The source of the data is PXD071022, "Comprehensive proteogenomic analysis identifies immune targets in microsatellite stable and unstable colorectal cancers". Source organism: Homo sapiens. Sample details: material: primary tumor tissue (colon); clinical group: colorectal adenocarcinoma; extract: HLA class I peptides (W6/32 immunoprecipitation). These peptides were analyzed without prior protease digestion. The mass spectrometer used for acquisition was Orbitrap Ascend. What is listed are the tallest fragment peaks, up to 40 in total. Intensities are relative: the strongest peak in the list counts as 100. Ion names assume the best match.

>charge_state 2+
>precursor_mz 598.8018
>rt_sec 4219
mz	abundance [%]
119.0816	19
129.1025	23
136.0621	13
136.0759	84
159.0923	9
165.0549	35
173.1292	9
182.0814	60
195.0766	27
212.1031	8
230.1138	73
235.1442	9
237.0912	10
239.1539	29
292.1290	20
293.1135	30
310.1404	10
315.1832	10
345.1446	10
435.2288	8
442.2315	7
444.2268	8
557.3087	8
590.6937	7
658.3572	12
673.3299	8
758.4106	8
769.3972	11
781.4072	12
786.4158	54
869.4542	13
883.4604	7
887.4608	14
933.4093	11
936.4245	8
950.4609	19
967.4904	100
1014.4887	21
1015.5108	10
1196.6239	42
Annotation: 182.0814 -> y1 +Y | 310.1404 -> y2 +Q | 781.4072 -> y6 | 967.4904 -> y7 +W | 230.1138 -> b2 +TQ | 673.3299 -> b5 +WKE | 786.4158 -> b6 +L | 887.4608 -> b7 +T | 1015.5108 -> b8 +Q | 292.1290 -> y2-18 | 293.1135 -> y2-17 | 950.4609 -> y7-17 | 212.1031 -> b2-18 | 769.3972 -> b6-17 | 869.4542 -> b7-18 | 435.2288 -> b7-18^2+ | 315.1832 -> int. WK | 444.2268 -> int. WKE | 557.3087 -> int. WKEL | 136.0759 -> imm. Y | 159.0923 -> imm. W
Matches:
#1 TQWKELTQY | 99%
Matched intensity: 65%
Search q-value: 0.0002
Source protein: Protein FAM204A (FAM204A, Q9H8W3)
Taxon: Homo sapiens
Observed mass: 1195.589 Da
Residues the ladder does not order: T1-Q2, K4-E5